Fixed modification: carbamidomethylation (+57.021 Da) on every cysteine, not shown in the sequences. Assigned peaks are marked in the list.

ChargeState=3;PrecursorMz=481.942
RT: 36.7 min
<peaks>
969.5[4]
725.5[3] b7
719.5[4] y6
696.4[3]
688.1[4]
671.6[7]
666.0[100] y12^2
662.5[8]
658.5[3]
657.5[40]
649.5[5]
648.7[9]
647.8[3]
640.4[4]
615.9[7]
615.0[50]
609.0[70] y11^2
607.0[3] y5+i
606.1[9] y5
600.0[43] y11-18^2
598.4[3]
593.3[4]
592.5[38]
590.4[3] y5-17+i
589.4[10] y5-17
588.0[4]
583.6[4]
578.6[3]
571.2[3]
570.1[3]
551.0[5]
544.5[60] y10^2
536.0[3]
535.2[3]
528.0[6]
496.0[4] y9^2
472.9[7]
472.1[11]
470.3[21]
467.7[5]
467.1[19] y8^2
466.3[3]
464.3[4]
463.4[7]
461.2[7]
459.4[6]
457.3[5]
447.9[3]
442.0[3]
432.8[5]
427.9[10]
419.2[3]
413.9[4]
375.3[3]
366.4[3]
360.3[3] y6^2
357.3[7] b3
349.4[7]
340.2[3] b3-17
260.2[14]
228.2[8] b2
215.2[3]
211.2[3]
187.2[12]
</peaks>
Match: INEPGTIIETTKK
Assignment confidence: secure
Modifications: none; Calculated mass: 1442.7981 Da; Bond coverage: 7 of 12; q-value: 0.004; Source protein: Methionyl-tRNA formyltransferase (fmt, A6QGB6); Protein's organism: Staphylococcus aureus

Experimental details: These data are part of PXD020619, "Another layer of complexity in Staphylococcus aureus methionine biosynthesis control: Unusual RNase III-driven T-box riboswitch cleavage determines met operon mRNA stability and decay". The sample under study is from Staphylococcus aureus subsp. aureus str. Newman. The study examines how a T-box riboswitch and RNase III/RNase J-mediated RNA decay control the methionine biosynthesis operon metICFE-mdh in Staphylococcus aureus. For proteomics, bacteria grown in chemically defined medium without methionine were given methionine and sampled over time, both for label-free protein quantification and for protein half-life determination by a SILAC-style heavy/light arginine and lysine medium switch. Experimental condition: strain: Newman; material: cells; medium: chemically defined medium without methionine; treatment: methionine addition after methionine deprivation; dose: 10 mM methionine; time: 60 min after methionine addition; method: Orbitrap Elite, label-free. Peptides were generated by digestion with trypsin. Fragmentation by CID. Fragments were measured at unit resolution, so match them within 0.5 m/z.